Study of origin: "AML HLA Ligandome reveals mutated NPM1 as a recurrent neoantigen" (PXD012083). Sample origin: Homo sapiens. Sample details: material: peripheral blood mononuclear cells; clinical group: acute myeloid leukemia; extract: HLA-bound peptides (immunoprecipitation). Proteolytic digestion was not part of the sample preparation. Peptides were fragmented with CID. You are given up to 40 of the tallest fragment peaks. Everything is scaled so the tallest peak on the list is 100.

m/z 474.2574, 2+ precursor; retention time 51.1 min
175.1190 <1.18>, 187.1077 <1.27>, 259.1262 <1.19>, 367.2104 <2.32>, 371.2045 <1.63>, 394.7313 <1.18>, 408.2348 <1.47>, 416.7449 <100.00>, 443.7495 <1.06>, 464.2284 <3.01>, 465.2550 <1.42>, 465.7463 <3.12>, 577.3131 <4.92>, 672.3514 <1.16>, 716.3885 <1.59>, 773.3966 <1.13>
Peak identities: 175.1190 is y1 +R; 464.2284 is y4 +GMT; 577.3131 is y5 +I; 367.2104 is y6^2 +R; 416.7449 is y7^2 +V; 371.2045 is b3 +DVR; 672.3514 is b6 +IGM; 773.3966 is b7 +T; 716.3885 is y6-NH3; 408.2348 is y7-NH3^2; 187.1077 is a2; 465.2550 is precursor-H2O^2; 465.7463 is precursor-NH3^2
Peptide: DVRIGMTR - 99%
Formula: C38H70N14O12S
Explained intensity: 97%
Bonds covered: 6 of 7
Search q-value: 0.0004
Taxon: Homo sapiens
Observed mass: 946.500 Da
Order not fixed by the main ion series: G5-M6